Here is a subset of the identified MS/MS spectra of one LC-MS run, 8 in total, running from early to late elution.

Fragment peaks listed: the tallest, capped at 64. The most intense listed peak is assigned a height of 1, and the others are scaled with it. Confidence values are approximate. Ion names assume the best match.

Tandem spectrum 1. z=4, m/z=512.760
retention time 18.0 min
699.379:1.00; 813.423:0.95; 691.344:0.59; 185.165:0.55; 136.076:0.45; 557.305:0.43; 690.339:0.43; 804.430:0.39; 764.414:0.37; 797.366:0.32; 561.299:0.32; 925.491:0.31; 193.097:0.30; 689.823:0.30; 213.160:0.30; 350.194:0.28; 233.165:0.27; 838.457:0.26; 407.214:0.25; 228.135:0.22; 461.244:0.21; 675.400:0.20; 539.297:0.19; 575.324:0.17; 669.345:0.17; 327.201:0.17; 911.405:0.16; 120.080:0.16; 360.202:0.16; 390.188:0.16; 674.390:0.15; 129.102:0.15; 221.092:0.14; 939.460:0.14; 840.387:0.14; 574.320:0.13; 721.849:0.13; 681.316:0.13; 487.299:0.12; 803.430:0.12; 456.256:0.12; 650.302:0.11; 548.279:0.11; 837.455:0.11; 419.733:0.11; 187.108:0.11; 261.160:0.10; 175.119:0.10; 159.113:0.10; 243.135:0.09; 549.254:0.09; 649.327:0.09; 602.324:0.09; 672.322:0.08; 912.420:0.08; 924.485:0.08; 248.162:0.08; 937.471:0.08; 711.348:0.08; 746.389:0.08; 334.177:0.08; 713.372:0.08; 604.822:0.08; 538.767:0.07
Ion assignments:
* 175.119 = y1 +R
* 360.202 = y3 +AN
* 461.244 = y4 +T
* 548.279 = y5 +S
* 711.348 = y6 +Y
* 840.387 = y7 +E
* 939.460 = y8 +V
* 538.767 = y9^2+ +H
* 689.823 = y12^2+ +NTS
* 456.256 = b4
* 557.305 = b5 +T
* 604.822 = b11^2+
* 669.345 = b12^2+ +E
* 937.471 = b17^2+
* 681.316 = y12-NH3^2+
* 539.297 = b5-H2O
* 136.076 = immonium Y
Best hit: ERGITINTSHVEYSTANR
P(correct): 99%
PTMs: none
Intensity explained: 22%
Backbone bonds with an ion: 11 of 17
Protein match: Elongation factor Tu (tuf, F0RA37)
Another precursor seems to contribute: GYIESEVAR (2+), giving b2 221.092, b3 334.177, y5 561.299, y6 690.339, y7 803.430

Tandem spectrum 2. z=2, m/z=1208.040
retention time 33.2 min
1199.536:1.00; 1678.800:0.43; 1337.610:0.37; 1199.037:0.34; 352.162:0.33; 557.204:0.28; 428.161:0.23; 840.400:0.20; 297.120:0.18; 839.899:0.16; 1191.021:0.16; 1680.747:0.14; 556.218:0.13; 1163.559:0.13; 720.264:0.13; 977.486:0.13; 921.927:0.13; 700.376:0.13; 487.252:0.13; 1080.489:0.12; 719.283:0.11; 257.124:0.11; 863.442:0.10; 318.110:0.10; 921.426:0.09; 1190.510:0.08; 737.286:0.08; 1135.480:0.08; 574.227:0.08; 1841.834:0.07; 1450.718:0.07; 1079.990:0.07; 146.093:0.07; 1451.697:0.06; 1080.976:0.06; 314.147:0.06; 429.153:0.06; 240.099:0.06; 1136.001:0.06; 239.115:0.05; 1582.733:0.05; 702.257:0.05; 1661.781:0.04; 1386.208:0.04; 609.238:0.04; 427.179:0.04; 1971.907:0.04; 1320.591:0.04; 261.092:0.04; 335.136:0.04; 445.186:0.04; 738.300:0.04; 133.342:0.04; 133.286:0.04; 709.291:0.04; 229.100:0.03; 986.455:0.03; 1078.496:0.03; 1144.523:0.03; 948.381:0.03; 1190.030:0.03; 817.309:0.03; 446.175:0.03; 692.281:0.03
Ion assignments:
* 487.252 = y4
* 700.376 = y6 +GR
* 863.442 = y7 +Y
* 977.486 = y8 +N
* 1163.559 = y9 +W
* 1337.610 = y10 +C[+71.0371]
* 1450.718 = y11 +I
* 1678.800 = y13 +PM
* 839.899 = y13^2+
* 1841.834 = y14 +Y
* 921.426 = y14^2+
* 1079.990 = y17^2+ +GME
* 257.124 = b2 +QQ
* 314.147 = b3 +G
* 445.186 = b4 +M
* 574.227 = b5 +E
* 737.286 = b6 +Y
* 1320.591 = y10-NH3
* 1661.781 = y13-NH3
* 1135.480 = y18-NH3^2+
* 239.115 = b2-H2O
* 240.099 = b2-NH3
* 297.120 = b3-NH3
* 427.179 = b4-H2O
* 428.161 = b4-NH3
* 556.218 = b5-H2O
* 557.204 = b5-NH3
* 719.283 = b6-H2O
* 720.264 = b6-NH3
* 817.309 = b7-NH3
* 1199.037 = prec-H2O^2+
* 1199.536 = prec-NH3^2+
* 229.100 = PM internal
* 261.092 = ME internal
* 318.110 = GME internal
* 335.136 = NYG internal
* 446.175 = QGME internal
* 840.400 = y13^2+ M+1
* 921.927 = y14^2+ M+1
* 1080.489 = y17^2+ M+1
Best hit: QQGMEYPMIC[+71.0371]WNYGRPNEK
P(correct): 90%
Protein match: Putative aminopeptidase (Celly_0601, F0RAP3)

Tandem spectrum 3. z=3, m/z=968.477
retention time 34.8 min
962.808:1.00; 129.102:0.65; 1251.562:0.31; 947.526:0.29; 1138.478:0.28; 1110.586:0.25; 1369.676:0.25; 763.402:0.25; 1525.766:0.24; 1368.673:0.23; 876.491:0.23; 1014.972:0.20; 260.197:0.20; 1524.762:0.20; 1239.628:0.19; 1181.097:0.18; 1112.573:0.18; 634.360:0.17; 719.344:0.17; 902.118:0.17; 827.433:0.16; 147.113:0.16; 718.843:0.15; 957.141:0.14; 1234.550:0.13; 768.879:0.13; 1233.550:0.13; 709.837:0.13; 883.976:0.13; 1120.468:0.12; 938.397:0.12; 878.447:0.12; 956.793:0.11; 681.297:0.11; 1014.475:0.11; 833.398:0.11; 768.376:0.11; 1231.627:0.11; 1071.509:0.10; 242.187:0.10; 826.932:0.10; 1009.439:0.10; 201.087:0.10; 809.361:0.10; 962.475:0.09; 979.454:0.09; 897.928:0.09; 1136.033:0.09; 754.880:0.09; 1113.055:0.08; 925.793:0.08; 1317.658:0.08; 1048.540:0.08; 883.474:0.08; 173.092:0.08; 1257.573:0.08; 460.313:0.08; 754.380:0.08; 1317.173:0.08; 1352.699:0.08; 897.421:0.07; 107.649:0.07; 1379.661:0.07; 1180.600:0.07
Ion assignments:
* 147.113 = y1 +K
* 260.197 = y2 +L
* 460.313 = y4 +SI
* 634.360 = y5 +C[+71.0371]
* 763.402 = y6 +E
* 876.491 = y7 +I
* 947.526 = y8 +A
* 1110.586 = y9 +Y
* 1239.628 = y10 +E
* 1368.673 = y11 +E
* 1524.762 = y13 +GV
* 826.932 = y14^2+ +K
* 883.474 = y15^2+ +L
* 1180.600 = y20^2+
* 201.087 = b2 +EA
* 681.297 = b7
* 809.361 = b8 +Q
* 938.397 = b9 +E
* 1009.439 = b10 +A
* 1138.478 = b11 +E
* 1251.562 = b12 +L
* 1379.661 = b13 +K
* 718.843 = b14^2+ +G
* 768.376 = b15^2+ +V
* 897.421 = b17^2+ +EE
* 1014.475 = b19^2+ +YA
* 129.102 = y1-H2O
* 242.187 = y2-H2O
* 754.380 = y13-NH3^2+
* 1120.468 = b11-H2O
* 1233.550 = b12-H2O
* 709.837 = b14-H2O^2+
* 173.092 = a2
* 962.475 = prec-H2O^3+
* 962.808 = prec-NH3^3+
* 719.344 = b14^2+ M+1
* 754.880 = y13-NH3^2+ M+1
* 768.879 = b15^2+ M+1
* 827.433 = y14^2+ M+1
* 883.976 = y15^2+ M+1
* 897.928 = b17^2+ M+1
* 1014.972 = b19^2+ M+1
* 1181.097 = y20^2+ M+1
* 1234.550 = b12-H2O M+1
* 1369.676 = y11 M+1
* 1525.766 = y13 M+1
Best hit: EAAGNTHQEAELKGVEEYAIEC[+71.0371]SILK
P(correct): 90%
Protein match: Butyryl-CoA dehydrogenase (Celly_2543, F0RIL6)

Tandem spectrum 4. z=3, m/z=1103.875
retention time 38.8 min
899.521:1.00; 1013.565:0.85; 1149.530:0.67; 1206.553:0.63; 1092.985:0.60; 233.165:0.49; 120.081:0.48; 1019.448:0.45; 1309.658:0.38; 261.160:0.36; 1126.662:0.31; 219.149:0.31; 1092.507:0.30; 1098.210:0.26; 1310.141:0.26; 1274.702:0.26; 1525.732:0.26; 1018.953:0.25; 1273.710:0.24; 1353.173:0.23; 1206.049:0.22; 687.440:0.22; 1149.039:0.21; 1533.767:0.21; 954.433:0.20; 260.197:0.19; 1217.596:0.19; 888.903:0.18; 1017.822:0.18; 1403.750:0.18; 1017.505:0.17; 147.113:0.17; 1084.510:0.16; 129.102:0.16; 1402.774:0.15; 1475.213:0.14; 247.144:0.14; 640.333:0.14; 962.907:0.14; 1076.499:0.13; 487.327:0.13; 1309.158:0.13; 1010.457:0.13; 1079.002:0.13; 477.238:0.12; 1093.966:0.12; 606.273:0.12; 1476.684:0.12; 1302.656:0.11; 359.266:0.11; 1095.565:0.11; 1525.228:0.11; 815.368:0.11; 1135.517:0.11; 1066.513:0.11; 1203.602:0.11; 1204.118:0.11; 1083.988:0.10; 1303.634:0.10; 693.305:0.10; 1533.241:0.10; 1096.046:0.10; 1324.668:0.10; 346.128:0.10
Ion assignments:
* 147.113 = y1 +K
* 260.197 = y2 +I
* 359.266 = y3 +V
* 487.327 = y4 +Q
* 687.440 = y6 +SL
* 899.521 = y8 +PD
* 1013.565 = y9 +N
* 1126.662 = y10 +I
* 1273.710 = y11 +F
* 1402.774 = y12 +E
* 1309.158 = y22^2+
* 1525.228 = y26^2+
* 261.160 = b2 +LF
* 477.238 = b4 +TD
* 606.273 = b5 +E
* 693.305 = b6 +S
* 815.368 = b14^2+
* 888.903 = b15^2+ +F
* 954.433 = b16^2+ +M
* 1018.953 = b17^2+ +E
* 1149.039 = b19^2+ +FI
* 1206.049 = b20^2+ +N
* 1525.732 = b26^2+
* 129.102 = y1-H2O
* 1083.988 = b18-NH3^2+
* 233.165 = a2
* 1098.210 = prec-NH3^3+
* 346.128 = TDE internal
* 640.333 = PDSLQV internal
* 120.081 = immonium F
* 1019.448 = b17^2+ M+1
* 1309.658 = y22^2+ M+1
Best hit: LFTDESPDTHKDKDFMEFINPDSLQVIK
P(correct): 99%
PTMs: none
Intensity explained: 56%
Backbone bonds with an ion: 16 of 27
Protein match: Glutamine--tRNA ligase (Celly_1323, F0RHA9)

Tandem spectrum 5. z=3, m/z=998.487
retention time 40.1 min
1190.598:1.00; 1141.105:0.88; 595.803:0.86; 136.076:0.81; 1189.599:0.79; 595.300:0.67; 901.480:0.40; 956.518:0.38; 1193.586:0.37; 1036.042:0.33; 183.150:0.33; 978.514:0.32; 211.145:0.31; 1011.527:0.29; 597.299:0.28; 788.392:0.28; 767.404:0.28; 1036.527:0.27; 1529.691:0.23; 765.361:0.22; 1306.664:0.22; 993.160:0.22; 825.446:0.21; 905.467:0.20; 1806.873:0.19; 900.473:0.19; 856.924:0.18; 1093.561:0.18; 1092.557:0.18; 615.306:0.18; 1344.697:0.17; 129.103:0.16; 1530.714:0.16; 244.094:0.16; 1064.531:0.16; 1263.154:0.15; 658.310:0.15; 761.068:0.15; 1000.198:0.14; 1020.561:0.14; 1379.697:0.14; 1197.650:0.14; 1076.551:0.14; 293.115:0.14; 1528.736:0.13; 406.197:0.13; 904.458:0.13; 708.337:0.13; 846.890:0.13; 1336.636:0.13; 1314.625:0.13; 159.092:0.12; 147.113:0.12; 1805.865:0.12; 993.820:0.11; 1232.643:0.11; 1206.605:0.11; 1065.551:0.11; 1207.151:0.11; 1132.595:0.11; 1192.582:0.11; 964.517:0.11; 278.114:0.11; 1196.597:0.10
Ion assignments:
* 767.404 = y7
* 904.458 = y8 +H
* 1092.557 = y10 +ST
* 1189.599 = y11 +P
* 595.300 = y11^2+
* 615.306 = b5
* 825.446 = b7 +PI
* 1011.527 = b8 +W
* 1314.625 = b10 +C[+71.0371]E
* 1528.736 = b12 +VD
* 597.299 = b5-H2O
* 136.076 = immonium Y
* 159.092 = immonium W
* 595.803 = y11^2+ M+1
* 1093.561 = y10 M+1
* 1190.598 = y11 M+1
Best hit: TDEIRPIWC[+71.0371]EVDYLPSTHGSSIFTR
P(correct): 90%
Protein match: Polyribonucleotide nucleotidyltransferase (pnp, F0RB86)
Another precursor seems to contribute: YGDKPNIIYEIYNEPLDGVSWNNTLKPYHEAVIK (4+), giving y1 147.113, b7 788.392, b8 901.480, y8 956.518, b10 1193.586, b11 1306.664

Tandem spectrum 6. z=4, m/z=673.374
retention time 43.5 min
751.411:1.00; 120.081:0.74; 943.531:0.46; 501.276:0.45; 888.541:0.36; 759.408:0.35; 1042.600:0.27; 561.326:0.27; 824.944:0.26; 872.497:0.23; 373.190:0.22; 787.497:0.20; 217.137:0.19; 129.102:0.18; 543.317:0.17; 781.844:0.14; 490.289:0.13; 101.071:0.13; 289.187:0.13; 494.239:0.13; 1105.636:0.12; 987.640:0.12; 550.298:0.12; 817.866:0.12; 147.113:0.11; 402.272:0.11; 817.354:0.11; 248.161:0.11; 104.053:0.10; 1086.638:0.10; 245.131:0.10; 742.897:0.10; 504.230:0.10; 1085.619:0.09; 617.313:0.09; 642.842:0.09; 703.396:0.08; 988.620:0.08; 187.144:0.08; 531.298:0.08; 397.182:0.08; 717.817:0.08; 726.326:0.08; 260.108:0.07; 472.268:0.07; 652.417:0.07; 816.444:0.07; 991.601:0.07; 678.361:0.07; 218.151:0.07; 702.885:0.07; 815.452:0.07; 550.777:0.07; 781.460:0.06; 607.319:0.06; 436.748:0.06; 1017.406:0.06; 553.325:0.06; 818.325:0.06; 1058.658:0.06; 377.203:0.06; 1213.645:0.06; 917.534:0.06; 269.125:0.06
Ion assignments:
* 147.113 = y1 +K
* 218.151 = y2 +A
* 289.187 = y3 +A
* 402.272 = y4 +I
* 652.417 = y6 +HI
* 781.460 = y7 +E
* 991.601 = y9 +PL
* 1105.636 = y11 +GG
* 553.325 = y11^2+
* 702.885 = y14^2+ +GNQ
* 751.411 = y15^2+ +P
* 501.276 = y15^3+
* 824.944 = y16^2+ +F
* 550.298 = y16^3+
* 531.298 = b5
* 759.408 = b7 +LD
* 872.497 = b8 +L
* 436.748 = b8^2+
* 943.531 = b9 +A
* 472.268 = b9^2+
* 1042.600 = b10 +V
* 129.102 = y1-H2O
* 742.897 = y15-NH3^2+
* 269.125 = PGN internal
* 397.182 = PGNQ internal
* 101.071 = immonium Q
* 104.053 = immonium M
* 120.081 = immonium F
Best hit: KMSALLDLAVFPGNQGGPLEHIIAAK
P(correct): 99%
PTMs: none
Intensity explained: 58%
Backbone bonds with an ion: 15 of 25
Protein match: Serine hydroxymethyltransferase (glyA, F0R9X8)
Another precursor seems to contribute: MLQMLGDSKEDADQAAVTILALETK (4+), giving b2 245.131, y2 248.161, b3 373.190, y3 377.203, y4 490.289, b4 504.230, y5 561.326, b5 617.313, y7 787.497, y8 888.541

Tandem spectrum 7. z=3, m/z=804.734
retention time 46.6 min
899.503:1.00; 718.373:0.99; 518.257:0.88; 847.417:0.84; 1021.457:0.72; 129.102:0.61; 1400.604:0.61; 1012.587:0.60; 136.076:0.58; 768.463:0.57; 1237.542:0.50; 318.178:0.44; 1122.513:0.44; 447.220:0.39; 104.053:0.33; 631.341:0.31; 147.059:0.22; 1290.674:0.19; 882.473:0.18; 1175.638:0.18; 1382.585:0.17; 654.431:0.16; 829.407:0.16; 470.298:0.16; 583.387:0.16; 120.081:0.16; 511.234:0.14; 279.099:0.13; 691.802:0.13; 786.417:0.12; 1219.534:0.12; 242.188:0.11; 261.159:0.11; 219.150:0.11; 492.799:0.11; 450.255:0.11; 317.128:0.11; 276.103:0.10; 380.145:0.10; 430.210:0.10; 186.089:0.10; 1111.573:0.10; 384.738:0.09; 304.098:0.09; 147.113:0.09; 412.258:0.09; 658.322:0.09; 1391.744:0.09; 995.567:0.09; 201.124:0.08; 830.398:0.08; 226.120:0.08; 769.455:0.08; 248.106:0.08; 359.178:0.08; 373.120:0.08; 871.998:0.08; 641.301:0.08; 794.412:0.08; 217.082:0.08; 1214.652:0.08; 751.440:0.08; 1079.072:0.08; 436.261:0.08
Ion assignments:
* 147.113 = y1 +K
* 261.159 = y2 +N
* 318.178 = y3 +G
* 447.220 = y4 +E
* 518.257 = y5 +A
* 631.341 = y6 +I
* 718.373 = y7 +S
* 847.417 = y8 +E
* 1021.457 = y9 +C[+71.0371]
* 511.234 = y9^2+
* 1122.513 = y10 +T
* 1237.542 = y11 +D
* 1400.604 = y12 +Y
* 242.188 = b2 +LK
* 470.298 = b4 +LD
* 583.387 = b5 +I
* 768.463 = b7 +AN
* 384.738 = b7^2+
* 899.503 = b8 +M
* 450.255 = b8^2+
* 1012.587 = b9 +I
* 1175.638 = b10 +Y
* 1290.674 = b11 +D
* 1391.744 = b12 +T
* 129.102 = y1-H2O
* 829.407 = y8-H2O
* 830.398 = y8-NH3
* 1219.534 = y11-H2O
* 1382.585 = y12-H2O
* 691.802 = y12-H2O^2+
* 751.440 = b7-NH3
* 882.473 = b8-NH3
* 995.567 = b9-NH3
* 186.089 = AN internal
* 201.124 = SI internal
* 217.082 = DT internal
* 248.106 = TC[+71.0371]-CO internal
* 276.103 = TC[+71.0371] internal
* 279.099 = YD internal
* 304.098 = C[+71.0371]E internal
* 317.128 = ANM internal
* 359.178 = NMI internal
* 380.145 = YDT internal
* 430.210 = IANM internal
* 104.053 = immonium M
* 136.076 = immonium Y
Best hit: LKLDIANMIYDTC[+71.0371]ESIAEGNK
P(correct): 90%
Protein match: Protein translocase subunit SecA (secA, F0RFD6)

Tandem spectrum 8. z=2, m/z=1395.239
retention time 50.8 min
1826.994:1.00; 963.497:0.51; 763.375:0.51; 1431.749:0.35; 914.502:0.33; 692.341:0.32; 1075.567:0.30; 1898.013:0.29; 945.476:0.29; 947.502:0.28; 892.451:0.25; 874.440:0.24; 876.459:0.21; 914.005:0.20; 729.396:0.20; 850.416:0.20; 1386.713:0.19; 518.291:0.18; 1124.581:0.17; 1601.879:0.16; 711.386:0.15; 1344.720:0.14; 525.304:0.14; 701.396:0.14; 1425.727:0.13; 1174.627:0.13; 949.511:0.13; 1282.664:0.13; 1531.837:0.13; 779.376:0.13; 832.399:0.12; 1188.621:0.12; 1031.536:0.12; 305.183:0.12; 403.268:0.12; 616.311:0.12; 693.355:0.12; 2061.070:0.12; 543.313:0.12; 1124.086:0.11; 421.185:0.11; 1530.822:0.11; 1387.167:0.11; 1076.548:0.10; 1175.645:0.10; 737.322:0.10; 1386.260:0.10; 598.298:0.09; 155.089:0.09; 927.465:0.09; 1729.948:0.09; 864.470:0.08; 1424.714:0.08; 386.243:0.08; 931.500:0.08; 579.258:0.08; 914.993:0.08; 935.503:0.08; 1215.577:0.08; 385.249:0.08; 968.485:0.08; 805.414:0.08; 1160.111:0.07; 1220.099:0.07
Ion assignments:
* 403.268 = y3 +QKK
* 518.291 = y4 +D
* 692.341 = y5 +C[+71.0371]
* 763.375 = y6 +A
* 876.459 = y7 +I
* 947.502 = y8 +A
* 1075.567 = y9 +Q
* 1174.627 = y10 +V
* 1344.720 = y12 +GL
* 1431.749 = y13 +S
* 1530.822 = y14 +V
* 1601.879 = y15 +A
* 1729.948 = y17 +GA
* 1826.994 = y18 +P
* 914.005 = y18^2+
* 1898.013 = y19 +A
* 949.511 = y19^2+
* 2061.070 = y20 +Y
* 1124.086 = y21^2+ +W
* 385.249 = b4
* 543.313 = b6 +SA
* 729.396 = b7 +W
* 892.451 = b8 +Y
* 963.497 = b9 +A
* 1188.621 = b12 +PGA
* 386.243 = y3-NH3
* 525.304 = b6-H2O
* 711.386 = b7-H2O
* 874.440 = b8-H2O
* 945.476 = b9-H2O
* 701.396 = a7
* 864.470 = a8
* 935.503 = a9
* 1386.713 = prec-NH3^2+
* 421.185 = AWY internal
* 914.502 = y18^2+ M+1
* 1124.581 = y21^2+ M+1
* 1531.837 = y14 M+1
Best hit: LLGTSAWYAPGAAVSGLVQAIAC[+71.0371]DQKK
P(correct): 90%
Protein match: Malate dehydrogenase (mdh, F0RGC3)

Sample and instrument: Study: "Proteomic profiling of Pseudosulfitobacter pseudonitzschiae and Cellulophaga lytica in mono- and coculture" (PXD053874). Species listed for the study: Cellulophaga lytica and Pseudosulfitobacter pseudonitzschiae. Sample conditions: material: cells from agar colonies; medium: RMAR agar (1.2% agar). Cleavage enzyme: trypsin. Data were collected with HCD fragmentation on Orbitrap Exploris 480.